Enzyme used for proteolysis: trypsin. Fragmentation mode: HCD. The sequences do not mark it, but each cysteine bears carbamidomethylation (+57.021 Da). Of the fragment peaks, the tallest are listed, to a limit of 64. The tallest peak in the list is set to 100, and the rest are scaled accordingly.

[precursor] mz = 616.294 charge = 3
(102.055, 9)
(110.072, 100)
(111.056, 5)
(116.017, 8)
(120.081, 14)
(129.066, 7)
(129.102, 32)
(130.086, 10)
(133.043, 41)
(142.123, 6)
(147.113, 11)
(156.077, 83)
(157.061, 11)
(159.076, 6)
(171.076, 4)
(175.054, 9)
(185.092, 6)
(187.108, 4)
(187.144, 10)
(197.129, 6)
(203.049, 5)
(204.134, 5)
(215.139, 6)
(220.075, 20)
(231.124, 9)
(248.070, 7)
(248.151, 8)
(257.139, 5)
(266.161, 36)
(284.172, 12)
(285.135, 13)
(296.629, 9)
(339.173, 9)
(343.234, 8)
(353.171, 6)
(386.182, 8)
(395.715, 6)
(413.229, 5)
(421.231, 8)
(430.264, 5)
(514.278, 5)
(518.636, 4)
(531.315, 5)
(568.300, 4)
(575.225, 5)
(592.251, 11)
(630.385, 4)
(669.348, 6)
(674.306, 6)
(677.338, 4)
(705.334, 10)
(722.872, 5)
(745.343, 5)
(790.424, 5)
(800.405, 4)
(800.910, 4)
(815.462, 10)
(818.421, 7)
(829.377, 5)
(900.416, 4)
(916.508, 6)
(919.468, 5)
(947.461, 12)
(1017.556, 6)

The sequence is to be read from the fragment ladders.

Given a precursor m/z of 616.294 and a charge of 3+, the neutral mass equals 1845.860 Da.

y ladder, read from the C-terminal end, beginning with water plus a proton (19.018):
y1 156.077: +137.059 = H
y2 284.172: +128.095 = K
y3 421.231: +137.059 = H
y4 568.300: +147.069 = F
y5 669.348: +101.048 = T
y6 829.377: +160.029 = C(+57.02)
y7 900.416: +71.039 = A
Between the last y ion and the whole peptide (MH+): 946.45 = a stretch of undetermined residues

Reading from the N-terminal end, the b series starts at a proton (1.007):
b2 248.070: +247.063 = a gap consistent with C(+57.02) + S
b ion 592.251: +344.181 = a stretch of undetermined residues
b ion 705.334: +113.083 = L/I
b ion 818.421: +113.087 = L/I
b ion 947.461: +129.040 = E

What the steps support is [247.063 Da][344.181 Da]LLEACTFHKH; they leave the rest open. L = Leu or Ile.

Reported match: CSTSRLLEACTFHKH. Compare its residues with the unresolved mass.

Gap 247.063 -> C(cam)S (247.063)
Gap 344.181 -> TSR (344.181)
The peptide's calculated mass is 1845.861 Da.

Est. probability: 99%
Peak annotations: 110.07 (immonium H) | 156.08 (y1) | 133.04 (a1) | 266.16 (y2-H2O) | 220.08 (a2) | 120.08 (immonium F) | 285.14 (int FH) | 284.17 (y2) | 947.46 (b8) | 592.25 (b5) | 705.33 (b6) | 296.63 (b5(2+)) | 102.06 (immonium E) | 421.23 (y3) | 386.18 (int TFH) | 818.42 (b7) | 248.07 (b2) | 669.35 (y5) | 353.17 (b6(2+)) | 514.28 (int TFHK) | 829.38 (y6) | 413.23 (int FHK) | 919.47 (a8) | 790.42 (a7) | 575.23 (b5-NH3) | 257.14 (int FH-CO) | 800.91 (y13(2+)+i) | 677.34 (a6) | 800.41 (y13(2+)) | 900.42 (y7) | 568.30 (y4)